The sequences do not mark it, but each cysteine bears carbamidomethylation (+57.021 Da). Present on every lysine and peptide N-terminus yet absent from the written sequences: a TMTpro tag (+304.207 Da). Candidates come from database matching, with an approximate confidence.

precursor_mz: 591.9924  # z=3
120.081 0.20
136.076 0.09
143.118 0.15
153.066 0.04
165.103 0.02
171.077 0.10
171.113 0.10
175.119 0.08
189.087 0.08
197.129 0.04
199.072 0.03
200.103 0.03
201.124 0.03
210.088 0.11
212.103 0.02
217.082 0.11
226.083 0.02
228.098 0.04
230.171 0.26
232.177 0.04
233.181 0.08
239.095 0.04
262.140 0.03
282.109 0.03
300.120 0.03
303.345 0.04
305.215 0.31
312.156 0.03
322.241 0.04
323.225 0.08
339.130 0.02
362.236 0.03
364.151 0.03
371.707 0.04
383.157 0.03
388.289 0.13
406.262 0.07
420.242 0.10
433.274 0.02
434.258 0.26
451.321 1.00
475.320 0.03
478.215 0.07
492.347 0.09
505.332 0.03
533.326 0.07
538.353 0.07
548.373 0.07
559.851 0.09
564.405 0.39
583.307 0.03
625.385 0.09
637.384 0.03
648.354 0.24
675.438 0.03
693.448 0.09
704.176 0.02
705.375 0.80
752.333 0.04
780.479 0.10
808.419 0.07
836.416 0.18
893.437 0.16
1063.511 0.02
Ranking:
#1 EVDGMGTSEIK	almost certain
Mods: only the fixed ones | Calculated mass: 1772.9475 Da | Error: +4.4 ppm | Explained intensity: 60% | Bond coverage: 10 of 10 | Protein's organism: Rattus norvegicus | Order not shown by the fragments: none
Labelled peaks: 171.077 -> int TS-H2O, 189.087 -> int TS, 199.072 -> int SE-H2O, 217.082 -> int SE, 305.215 -> intact tag, 406.262 -> a1+, 434.258 -> b1+, 451.321 -> y1+, 505.332 -> a2+, 533.326 -> b2+, 564.405 -> y2+, 648.354 -> b3+, 675.438 -> y3-H2O+, 693.448 -> y3+, 705.375 -> b4+, 780.479 -> y4+, 808.419 -> a5+, 836.416 -> b5+, 893.437 -> b6+, 1063.511 -> b8-H2O+

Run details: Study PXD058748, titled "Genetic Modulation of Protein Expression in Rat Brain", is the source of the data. Sample origin: Rattus norvegicus. Sample details: material: whole brain. Protease for the digest: trypsin. Recorded with HCD fragmentation (instrument: Orbitrap Fusion).